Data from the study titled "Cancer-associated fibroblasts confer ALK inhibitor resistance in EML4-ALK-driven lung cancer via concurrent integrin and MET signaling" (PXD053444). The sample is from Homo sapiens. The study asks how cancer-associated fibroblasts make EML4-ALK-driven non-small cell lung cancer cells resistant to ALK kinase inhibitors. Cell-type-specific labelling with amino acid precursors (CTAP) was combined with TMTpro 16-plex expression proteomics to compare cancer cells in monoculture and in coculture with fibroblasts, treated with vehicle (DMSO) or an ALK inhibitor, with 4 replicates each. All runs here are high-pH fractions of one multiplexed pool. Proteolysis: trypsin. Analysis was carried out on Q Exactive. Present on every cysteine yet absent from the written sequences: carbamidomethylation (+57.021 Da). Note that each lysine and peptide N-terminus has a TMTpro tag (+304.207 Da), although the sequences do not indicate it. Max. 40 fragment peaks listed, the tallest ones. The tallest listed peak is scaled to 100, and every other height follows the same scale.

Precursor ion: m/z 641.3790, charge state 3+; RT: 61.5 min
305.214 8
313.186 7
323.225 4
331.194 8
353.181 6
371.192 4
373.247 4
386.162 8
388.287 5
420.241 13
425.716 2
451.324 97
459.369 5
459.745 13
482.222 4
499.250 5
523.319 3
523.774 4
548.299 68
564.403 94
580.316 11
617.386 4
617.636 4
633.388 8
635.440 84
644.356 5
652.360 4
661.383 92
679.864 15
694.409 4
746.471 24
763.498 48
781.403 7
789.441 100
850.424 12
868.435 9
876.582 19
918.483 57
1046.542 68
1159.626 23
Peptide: DQLQEQLQALK
Estimated confidence: firm
Formula: C72[13C]14H146N18[15N]4O26 | Error: +1.1 ppm | Intensity explained: 87% | Protein: Nuclear mitotic apparatus protein 1 (NUMA1, Q14980) | Location: 698-708
Peak labels:
  451.324 y1 +K
  564.403 y2 +L
  635.440 y3 +A
  763.498 y4 +Q
  876.582 y5 +L
  420.241 b1 +D
  548.299 b2 +Q
  661.383 b3 +L
  789.441 b4 +Q
  918.483 b5 +E
  1046.542 b6 +Q
  1159.626 b7 +L
  746.471 y4-NH3
  644.356 b3-NH3
  633.388 a3
  313.186 int. LQA
  353.181 int. LQE-H2O
  371.192 int. LQE
  499.250 int. QLQE
  305.214 intact tag